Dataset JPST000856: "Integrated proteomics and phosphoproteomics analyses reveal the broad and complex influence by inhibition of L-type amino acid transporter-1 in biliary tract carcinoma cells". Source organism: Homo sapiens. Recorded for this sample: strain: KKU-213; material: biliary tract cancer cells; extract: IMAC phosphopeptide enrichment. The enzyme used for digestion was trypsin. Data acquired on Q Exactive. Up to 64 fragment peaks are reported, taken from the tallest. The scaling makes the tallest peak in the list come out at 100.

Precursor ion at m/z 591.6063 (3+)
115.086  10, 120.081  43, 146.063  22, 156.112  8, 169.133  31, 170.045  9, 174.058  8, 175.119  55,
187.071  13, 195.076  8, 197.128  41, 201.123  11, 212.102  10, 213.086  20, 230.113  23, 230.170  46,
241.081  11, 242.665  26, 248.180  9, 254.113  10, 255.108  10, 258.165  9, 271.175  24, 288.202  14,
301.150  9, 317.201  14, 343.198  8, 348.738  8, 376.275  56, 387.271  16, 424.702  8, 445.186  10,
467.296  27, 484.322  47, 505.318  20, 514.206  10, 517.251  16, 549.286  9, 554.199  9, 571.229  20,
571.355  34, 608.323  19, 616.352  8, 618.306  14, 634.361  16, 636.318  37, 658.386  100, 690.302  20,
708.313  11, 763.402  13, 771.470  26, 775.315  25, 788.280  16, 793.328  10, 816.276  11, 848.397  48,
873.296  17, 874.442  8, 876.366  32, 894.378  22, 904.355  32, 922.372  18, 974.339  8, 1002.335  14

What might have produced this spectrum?
1. (+42.01)-MDRS(+79.97)GFGEISSPVIR | 99%

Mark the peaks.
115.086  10 ?, 120.081  43 imm. F, 146.063  22 a1, 156.112  8 ?, 169.133  31 int PV-CO, 170.045  9 ?, 174.058  8 b1, 175.119  55 y1,
187.071  13 int GE, 195.076  8 ?, 197.128  41 int PV, 201.123  11 int IS, 212.102  10 ?, 213.086  20 ?, 230.113  23 ?, 230.170  46 ?,
241.081  11 ?, 242.665  26 y4++, 248.180  9 ?, 254.113  10 ?, 255.108  10 ?, 258.165  9 ?, 271.175  24 y2-NH3, 288.202  14 y2,
301.150  9 ?, 317.201  14 ?, 343.198  8 ?, 348.738  8 ?, 376.275  56 ?, 387.271  16 y3, 424.702  8 ?, 445.186  10 b3,
467.296  27 y4-NH3, 484.322  47 y4, 505.318  20 ?, 514.206  10 b4-H3PO4, 517.251  16 ?, 549.286  9 ?, 554.199  9 ?, 571.229  20 b5-H3PO4,
571.355  34 y5, 608.323  19 ?, 616.352  8 ?, 618.306  14 ?, 634.361  16 ?, 636.318  37 ?, 658.386  100 y6, 690.302  20 ?,
708.313  11 ?, 763.402  13 ?, 771.470  26 y7, 775.315  25 b7-H3PO4, 788.280  16 a6, 793.328  10 ?, 816.276  11 b6, 848.397  48 ?,
873.296  17 b7, 874.442  8 ?, 876.366  32 ?, 894.378  22 ?, 904.355  32 b8-H3PO4, 922.372  18 ?, 974.339  8 a8, 1002.335  14 b8